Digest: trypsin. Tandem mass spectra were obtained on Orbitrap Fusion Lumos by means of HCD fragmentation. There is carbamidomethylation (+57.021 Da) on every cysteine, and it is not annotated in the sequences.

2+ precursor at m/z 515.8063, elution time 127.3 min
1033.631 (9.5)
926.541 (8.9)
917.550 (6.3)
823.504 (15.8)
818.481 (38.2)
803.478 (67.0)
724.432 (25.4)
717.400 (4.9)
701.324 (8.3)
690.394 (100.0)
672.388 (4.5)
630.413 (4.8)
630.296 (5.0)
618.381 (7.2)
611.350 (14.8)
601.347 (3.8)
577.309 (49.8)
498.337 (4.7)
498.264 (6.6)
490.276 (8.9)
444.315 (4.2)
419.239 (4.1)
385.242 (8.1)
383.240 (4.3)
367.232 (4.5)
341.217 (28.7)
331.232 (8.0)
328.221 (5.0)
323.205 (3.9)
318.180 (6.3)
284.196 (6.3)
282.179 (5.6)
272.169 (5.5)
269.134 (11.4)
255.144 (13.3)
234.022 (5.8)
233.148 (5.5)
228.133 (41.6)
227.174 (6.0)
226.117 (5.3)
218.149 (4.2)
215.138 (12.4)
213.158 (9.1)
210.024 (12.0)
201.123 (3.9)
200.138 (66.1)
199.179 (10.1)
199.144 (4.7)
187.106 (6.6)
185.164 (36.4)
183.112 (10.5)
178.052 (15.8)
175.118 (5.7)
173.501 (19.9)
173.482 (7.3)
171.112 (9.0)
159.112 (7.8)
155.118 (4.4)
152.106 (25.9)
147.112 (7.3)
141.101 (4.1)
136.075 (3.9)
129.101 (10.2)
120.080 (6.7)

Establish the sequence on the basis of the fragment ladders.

Precursor at m/z 515.8063 and 2+, hence neutral mass 1029.598 Da.

From a start of water plus a proton (19.018), the y ions read from the C-terminal end:
y1 175.118: +156.100 = R
y2 272.169: +97.051 = P
y3 419.239: +147.070 = F
y4 490.276: +71.037 = A
y5 577.309: +87.033 = S
y6 690.394: +113.085 = L/I
y7 803.478: +113.084 = L/I
MH+ exceeds the last y ion by 227.13, corresponding to a gap that fits A + R, or L/I + N, or Q + V (order open)

b ladder from the N-terminus, baseline proton = 1.007:
b2 228.133: +227.126 = a gap that fits A + R, or L/I + N, or Q + V (order open)
b3 341.217: +113.084 = L/I

What the steps support is {227.126}LLSAFPR; they leave the rest open. L = Leu or Ile.

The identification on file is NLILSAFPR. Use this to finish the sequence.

227.126 = NL (calculated 227.127)
Whole peptide: calculated 1029.597 Da, measured 1029.598.

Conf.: almost certain
Identified fragments:
- y6, 690.394
- y7, 803.478
- a2, 200.138
- y5, 577.309
- b2, 228.133
- b3, 341.217
- y2-NH3, 255.144
- int LS-H2O, 183.112
- int LI-CO, 199.179
- y4, 490.276
- int ILSA, 385.242
- Imm-F, 120.080
- int LI, 227.174
- y1, 175.118
- y2, 272.169
- y6-H2O, 672.388
- y3, 419.239
- int LS, 201.123
- b3-H2O, 323.205
Further peaks fit a co-eluting peptide: LVGMSVLLAK (2+, m/z 515.82): y1 147.112, b2 213.158, y2 218.149, y3 331.232, y4 444.315, y6 630.413, y8 818.481, y9 917.550